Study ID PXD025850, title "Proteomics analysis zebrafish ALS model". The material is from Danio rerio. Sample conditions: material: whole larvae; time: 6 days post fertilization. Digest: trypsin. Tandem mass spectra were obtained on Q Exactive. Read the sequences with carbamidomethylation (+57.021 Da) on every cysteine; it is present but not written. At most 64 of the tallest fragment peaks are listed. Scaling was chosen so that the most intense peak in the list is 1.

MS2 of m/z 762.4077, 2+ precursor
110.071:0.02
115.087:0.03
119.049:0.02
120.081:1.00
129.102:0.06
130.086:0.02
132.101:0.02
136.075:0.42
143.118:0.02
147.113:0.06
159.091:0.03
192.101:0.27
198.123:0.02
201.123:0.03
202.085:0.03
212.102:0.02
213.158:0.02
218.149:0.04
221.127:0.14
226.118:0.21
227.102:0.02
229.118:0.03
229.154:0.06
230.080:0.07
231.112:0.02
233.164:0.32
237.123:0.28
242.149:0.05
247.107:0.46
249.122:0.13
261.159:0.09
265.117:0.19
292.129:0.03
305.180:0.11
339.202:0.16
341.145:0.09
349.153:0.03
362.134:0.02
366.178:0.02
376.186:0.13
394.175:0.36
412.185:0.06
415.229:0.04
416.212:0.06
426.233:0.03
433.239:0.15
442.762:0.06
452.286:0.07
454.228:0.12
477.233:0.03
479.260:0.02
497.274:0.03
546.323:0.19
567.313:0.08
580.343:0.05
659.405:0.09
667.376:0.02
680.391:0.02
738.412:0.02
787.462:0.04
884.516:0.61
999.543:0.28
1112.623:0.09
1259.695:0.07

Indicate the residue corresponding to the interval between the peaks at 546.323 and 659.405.
Subtraction gives 113.082, which matches the residue mass of leucine or isoleucine (L/I) (113.084).

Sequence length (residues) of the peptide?
13 residues in total.

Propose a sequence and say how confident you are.
YTFIDPQIIQSAK
How sure: confident, 99%

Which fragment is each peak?
imm. F 120.081, y1-18 129.102, y1-17 130.086, imm. Y 136.075, y1 147.113, PQ-28 internal 198.123, y2-17 201.123, y2 218.149, TF-28 internal 221.127, PQ internal 226.118, ID internal 229.118, TF-18 internal 231.112, FI-28 internal 233.164, a2 237.123, QI internal 242.149, b2-18 247.107, TF internal 249.122, FI internal 261.159, b2 265.117, y3 305.180, PQI internal 339.202, DPQ internal 341.145, FID internal 376.186, b3-18 394.175, b3 412.185, y4-18 415.229, y4-17 416.212, y4 433.239, y8^2 442.762, PQII internal 452.286, IDPQ internal 454.228, TFID internal 477.233, y5 546.323, PQIIQ internal 580.343, y6 659.405, PQIIQS internal 667.376, y7 787.462, y8 884.516, y9 999.543, y10 1112.623, y11 1259.695